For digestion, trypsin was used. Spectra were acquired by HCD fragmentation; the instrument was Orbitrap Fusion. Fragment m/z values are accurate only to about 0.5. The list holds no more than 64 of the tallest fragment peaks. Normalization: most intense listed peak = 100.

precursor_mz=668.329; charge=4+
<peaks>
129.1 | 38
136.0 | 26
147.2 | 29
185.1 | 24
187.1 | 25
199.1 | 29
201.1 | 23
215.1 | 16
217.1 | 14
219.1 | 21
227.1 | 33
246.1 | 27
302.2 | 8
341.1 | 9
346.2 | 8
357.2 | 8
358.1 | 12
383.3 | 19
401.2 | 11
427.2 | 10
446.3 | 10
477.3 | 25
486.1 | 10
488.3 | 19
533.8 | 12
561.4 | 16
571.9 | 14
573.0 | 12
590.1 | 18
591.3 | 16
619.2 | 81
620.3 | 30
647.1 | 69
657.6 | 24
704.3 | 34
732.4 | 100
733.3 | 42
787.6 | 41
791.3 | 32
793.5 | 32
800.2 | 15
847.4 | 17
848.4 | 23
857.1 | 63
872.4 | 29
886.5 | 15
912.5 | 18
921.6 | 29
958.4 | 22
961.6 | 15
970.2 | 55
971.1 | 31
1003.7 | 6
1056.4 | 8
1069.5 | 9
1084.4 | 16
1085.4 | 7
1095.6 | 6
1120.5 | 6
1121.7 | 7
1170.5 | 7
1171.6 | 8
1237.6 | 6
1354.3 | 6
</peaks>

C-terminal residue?
Lysine (K)

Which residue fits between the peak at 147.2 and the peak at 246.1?
They sit 98.9 apart, and that matches valine (V) (residue mass 99.1).

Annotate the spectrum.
{"147.2": "y1 +K", "246.1": "y2 +V", "488.3": "y4 +LE", "302.2": "y5++ +D", "1121.7": "y10", "561.4": "y10++", "791.3": "y14++", "857.1": "y15++ +M", "571.9": "y15+++", "921.6": "y16++ +E", "970.2": "y17++ +P", "647.1": "y17+++", "732.4": "b6", "958.4": "b8 +PE", "129.1": "y1-H2O", "912.5": "y16-H2O++", "619.2": "b5 or y11++", "136.0": "imm Y", "733.3": "b6 13C"}

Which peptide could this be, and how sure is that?
DRIYALPEMSEEDGYKVADLEVK (confidence 99%)

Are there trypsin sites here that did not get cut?
Missed sites: 2, after R2 and K16.

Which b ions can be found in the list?
b6 and b8.

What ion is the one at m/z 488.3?
The annotation at m/z 488.3 is y4, which stands for the last 4 residues (LEVK), charge 1+.